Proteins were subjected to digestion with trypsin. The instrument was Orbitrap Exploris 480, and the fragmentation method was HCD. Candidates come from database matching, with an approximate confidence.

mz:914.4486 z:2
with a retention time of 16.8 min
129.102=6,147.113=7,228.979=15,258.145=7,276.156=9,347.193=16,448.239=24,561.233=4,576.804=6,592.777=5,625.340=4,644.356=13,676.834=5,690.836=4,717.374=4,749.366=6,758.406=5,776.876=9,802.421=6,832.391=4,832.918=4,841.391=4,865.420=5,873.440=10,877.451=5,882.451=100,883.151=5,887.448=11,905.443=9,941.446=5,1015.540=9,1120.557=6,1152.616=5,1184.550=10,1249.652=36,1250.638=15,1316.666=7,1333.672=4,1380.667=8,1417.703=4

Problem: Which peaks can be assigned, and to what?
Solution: y1 +K (147.11) | y2 +E (276.16) | y3 +A (347.19) | y4 +T (448.24) | y6 +PV (644.36) | y7 +N (758.41) | y8 +E (887.45) | y9 +K (1015.54) | y10 +H (1152.62) | y10++ (576.80) | y11 +P (1249.65) | y11++ (625.34) | y13++ +TM(ox) (749.37) | b9 (941.45) | b11 +EN (1184.55) | b11++ (592.78) | b13 +PV (1380.67) | b13++ (690.84) | b15++ +TA (776.88) | b16++ +E (841.39) | y2-H2O (258.15) | y13-CH4SO++ (717.37) | b6-H2O (561.23) | b9-CH4SO (877.45) | b13-CH4SO (1316.67) | b14-CH4SO (1417.70) | b16-H2O++ (832.39) | a2 (129.10) | prec-CH4SO++ (882.45) | prec-H2O++ (905.44)

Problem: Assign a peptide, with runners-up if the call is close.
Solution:
1) VGSSTM(ox)PHKENPVTAEK | very high, 99%

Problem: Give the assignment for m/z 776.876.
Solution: Ion: b15++. m/z: 776.876. Corresponds to the first 15 residues (VGSSTMPHKENPVTA), charge 2+.

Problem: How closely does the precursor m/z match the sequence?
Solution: The error is -0.3 ppm, given a calculated m/z of 914.4489.

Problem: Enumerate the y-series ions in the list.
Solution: y1, y2, y3, y4, y6, y7, y8, y9, y10, y11 and y13.